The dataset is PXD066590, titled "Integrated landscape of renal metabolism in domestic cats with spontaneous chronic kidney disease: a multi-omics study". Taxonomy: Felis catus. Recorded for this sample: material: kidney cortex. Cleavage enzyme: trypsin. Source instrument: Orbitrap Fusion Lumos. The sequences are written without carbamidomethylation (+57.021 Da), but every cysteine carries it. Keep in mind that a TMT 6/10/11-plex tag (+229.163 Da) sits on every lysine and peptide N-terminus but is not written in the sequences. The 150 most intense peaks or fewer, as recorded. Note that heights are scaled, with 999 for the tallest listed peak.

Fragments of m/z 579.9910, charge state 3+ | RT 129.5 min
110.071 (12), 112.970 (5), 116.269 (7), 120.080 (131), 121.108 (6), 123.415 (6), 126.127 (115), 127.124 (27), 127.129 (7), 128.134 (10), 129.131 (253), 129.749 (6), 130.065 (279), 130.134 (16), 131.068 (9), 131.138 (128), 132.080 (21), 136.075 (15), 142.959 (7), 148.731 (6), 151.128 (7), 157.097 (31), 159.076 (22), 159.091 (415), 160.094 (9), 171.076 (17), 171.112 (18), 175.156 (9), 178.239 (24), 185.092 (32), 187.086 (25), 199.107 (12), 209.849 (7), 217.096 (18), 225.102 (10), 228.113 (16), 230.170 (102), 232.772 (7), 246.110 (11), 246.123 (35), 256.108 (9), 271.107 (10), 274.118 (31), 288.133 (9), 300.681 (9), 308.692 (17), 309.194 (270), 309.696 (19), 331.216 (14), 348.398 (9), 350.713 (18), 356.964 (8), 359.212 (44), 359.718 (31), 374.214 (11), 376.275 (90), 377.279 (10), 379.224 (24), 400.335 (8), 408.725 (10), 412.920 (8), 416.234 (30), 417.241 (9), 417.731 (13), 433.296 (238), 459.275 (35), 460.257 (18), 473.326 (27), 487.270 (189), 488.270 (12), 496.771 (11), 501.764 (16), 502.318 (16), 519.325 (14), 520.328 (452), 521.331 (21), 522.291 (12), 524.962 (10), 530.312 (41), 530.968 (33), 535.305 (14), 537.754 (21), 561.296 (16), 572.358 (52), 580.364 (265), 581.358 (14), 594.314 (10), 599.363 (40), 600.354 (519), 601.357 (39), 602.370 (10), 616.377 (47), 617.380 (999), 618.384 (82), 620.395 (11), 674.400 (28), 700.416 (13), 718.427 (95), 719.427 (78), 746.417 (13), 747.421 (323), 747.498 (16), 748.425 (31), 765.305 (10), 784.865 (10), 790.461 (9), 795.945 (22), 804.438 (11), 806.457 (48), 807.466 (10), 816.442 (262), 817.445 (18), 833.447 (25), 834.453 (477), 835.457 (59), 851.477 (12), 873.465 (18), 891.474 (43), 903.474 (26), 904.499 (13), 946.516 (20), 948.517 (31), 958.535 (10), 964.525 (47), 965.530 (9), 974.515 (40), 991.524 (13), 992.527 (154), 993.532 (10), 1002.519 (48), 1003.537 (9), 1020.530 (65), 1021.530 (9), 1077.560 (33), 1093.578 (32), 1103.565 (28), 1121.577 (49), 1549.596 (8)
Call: EGALFSWTPSGK
Reliability: 0.99
Mods: only the fixed ones
Monoisotopic mass: 1736.9503 Da
Mass error: +0.5 ppm
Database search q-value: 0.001
Observed mass: 1736.951 Da
Order not shown by the fragments: none
Peak labels: 376.275: y1 | 433.296: y2 | 520.328: y3 | 617.380: y4 | 309.194: y4++ | 718.427: y5 | 904.499: y6 | 359.212: b1 | 416.234: b2 | 487.270: b3 | 600.354: b4 | 747.421: b5 | 834.453: b6 | 1020.530: b7 | 1121.577: b8 | 502.318: y3-H2O | 300.681: y4-NH3++ | 700.416: y5-H2O | 350.713: y5-H2O++ | 974.515: y7-NH3 | 561.296: y8-NH3++ | 816.442: b6-H2O | 1002.519: b7-H2O | 1103.565: b8-H2O | 331.216: a1 | 459.275: a3 | 572.358: a4 | 719.427: a5 | 806.457: a6 | 1093.578: a8 | 157.097: internal PS-CO | 171.112: internal TP-CO | 185.092: internal PS | 199.107: internal TP | 246.123: internal SW-CO | 256.108: internal SW-H2O | 274.118: internal SW | 288.133: internal WT | 120.080: Imm-F | 159.091: Imm-W | 230.170: whole tag | 126.127: tag reporter | 127.124: tag reporter | 127.129: tag reporter | 128.134: tag reporter | 129.131: tag reporter | 130.134: tag reporter | 131.138: tag reporter | 160.094: Imm-W isotope | 309.696: y4++ isotope | 377.279: y1 isotope | 417.241: b2 isotope | 488.270: b3 isotope | 521.331: y3 isotope | 601.357: b4 isotope | 618.384: y4 isotope | 748.425: b5 isotope | 807.466: a6 isotope | 817.445: b6-H2O isotope | 835.457: b6 isotope | 1021.530: b7 isotope